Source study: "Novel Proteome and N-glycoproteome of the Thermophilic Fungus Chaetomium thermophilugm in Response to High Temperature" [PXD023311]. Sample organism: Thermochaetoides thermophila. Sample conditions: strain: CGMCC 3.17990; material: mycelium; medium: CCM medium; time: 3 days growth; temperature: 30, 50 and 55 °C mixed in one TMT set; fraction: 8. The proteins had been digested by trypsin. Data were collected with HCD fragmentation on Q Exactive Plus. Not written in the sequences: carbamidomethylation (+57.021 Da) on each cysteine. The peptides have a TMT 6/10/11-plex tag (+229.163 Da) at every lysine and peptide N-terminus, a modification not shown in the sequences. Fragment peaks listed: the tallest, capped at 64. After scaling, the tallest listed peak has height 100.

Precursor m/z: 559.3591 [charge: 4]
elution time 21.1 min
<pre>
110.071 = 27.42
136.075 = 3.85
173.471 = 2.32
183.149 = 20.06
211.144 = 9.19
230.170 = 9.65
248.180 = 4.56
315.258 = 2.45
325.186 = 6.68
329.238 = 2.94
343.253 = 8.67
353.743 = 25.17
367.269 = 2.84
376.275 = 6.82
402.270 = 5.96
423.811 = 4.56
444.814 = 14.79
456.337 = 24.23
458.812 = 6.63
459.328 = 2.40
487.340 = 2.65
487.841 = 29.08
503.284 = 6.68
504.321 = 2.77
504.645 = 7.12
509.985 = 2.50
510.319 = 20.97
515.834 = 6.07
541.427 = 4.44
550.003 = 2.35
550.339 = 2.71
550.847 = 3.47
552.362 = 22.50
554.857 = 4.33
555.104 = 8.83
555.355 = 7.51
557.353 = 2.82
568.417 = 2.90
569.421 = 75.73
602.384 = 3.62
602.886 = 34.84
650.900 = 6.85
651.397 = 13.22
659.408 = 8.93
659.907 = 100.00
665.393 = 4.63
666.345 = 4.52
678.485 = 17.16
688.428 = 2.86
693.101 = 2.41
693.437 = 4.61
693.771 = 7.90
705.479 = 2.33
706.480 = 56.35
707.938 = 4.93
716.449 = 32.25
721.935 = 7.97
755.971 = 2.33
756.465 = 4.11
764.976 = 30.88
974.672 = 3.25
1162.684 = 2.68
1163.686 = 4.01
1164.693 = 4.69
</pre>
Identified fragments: 376.275 = y1 +K, 367.269 = y2++ +K, 423.811 = y3++ +L, 459.328 = y4++ +A, 974.672 = y5 +G, 487.841 = y5++, 552.362 = y6++ +E, 602.886 = y7++ +T, 659.907 = y8++ +N, 716.449 = y9++ +L, 764.976 = y10++ +P, 510.319 = y10+++, 343.253 = b1 +I, 456.337 = b2 +I, 569.421 = b3 +I, 706.480 = b4 +H, 353.743 = b4++, 402.270 = b5++ +P, 458.812 = b6++ +L, 515.834 = b7++ +N, 650.900 = y8-H2O++, 651.397 = y8-NH3++, 707.938 = y9-NH3++, 755.971 = y10-H2O++, 756.465 = y10-NH3++, 557.353 = b8-H2O++, 315.258 = a1, 541.427 = a3, 678.485 = a4, 554.857 = precursor-H2O++++, 555.104 = precursor-NH3++++, 183.149 = int. PL-CO, 211.144 = int. PL, 325.186 = int. PLN, 110.071 = imm(H), 230.170 = cleaved tag, 555.355 = precursor-NH3++++ M+1
Call: IIIHPLNTEGALKK
Estimated confidence: very high
Modifications: only the fixed ones
Theoretical neutral mass: 2233.4131 Da
Explained intensity: 84%
Protein: 60S ribosomal protein L25-like protein (CTHT_0023650, G0S507)
Taxon: Chaetomium thermophilum
Measured neutral mass: 2233.407 Da
Order not fixed by the main ion series: none